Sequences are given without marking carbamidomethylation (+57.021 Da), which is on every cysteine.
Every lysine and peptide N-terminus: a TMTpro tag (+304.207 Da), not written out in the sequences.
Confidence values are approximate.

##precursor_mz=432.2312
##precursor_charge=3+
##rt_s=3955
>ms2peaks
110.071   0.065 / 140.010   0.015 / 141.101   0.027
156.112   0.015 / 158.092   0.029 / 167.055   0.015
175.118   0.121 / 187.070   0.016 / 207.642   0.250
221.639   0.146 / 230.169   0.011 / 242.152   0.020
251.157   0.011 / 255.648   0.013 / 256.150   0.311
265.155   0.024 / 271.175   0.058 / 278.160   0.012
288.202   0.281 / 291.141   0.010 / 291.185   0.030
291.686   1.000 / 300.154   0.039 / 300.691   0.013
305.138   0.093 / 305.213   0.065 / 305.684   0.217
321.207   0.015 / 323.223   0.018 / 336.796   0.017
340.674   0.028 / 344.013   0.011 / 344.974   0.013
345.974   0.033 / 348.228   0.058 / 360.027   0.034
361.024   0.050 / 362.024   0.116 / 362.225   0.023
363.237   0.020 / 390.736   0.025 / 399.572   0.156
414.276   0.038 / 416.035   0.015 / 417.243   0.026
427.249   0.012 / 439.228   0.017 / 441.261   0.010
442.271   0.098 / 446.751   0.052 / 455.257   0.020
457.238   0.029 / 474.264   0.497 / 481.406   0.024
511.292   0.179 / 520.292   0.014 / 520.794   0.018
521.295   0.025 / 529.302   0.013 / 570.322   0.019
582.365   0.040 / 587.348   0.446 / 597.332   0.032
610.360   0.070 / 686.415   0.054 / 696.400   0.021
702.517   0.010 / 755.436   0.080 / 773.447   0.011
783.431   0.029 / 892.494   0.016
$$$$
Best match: HS[Phospho]VIGELR
Chance of being right: 0.99
Other possibilities: none
Mods: phosphorylation on S2 | Molecular formula: C47[13C]7H93N14[15N]2O18P | Calculated mass: 1293.6767 Da | Mass error: -3.8 ppm | Share of listed intensity explained: 59% | Backbone bonds with an ion: 7 of 7 | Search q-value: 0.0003
Marked peaks: 110.071 (Imm-H), 158.092 (y1-NH3), 175.118 (y1), 187.070 (int GE), 221.639 (b1++), 256.150 (b2-H3PO4++), 271.175 (y2-NH3), 288.202 (y2), 300.154 (int IGE), 305.138 (b2++), 305.213 (tag ion), 305.684 (b3-H3PO4++), 362.225 (b4-H3PO4++), 390.736 (b5-H3PO4++), 399.572 (parent-H3PO4+++), 414.276 (a1), 417.243 (y3), 442.271 (b1), 455.257 (b6-H3PO4++), 457.238 (y4-NH3), 474.264 (y4), 511.292 (b2-H3PO4), 570.322 (y5-NH3), 587.348 (y5), 610.360 (b3-H3PO4), 686.415 (y6), 755.436 (y7-H3PO4)

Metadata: The sample: fraction: 6. The proteins had been digested by trypsin. Fragment ions were generated by HCD.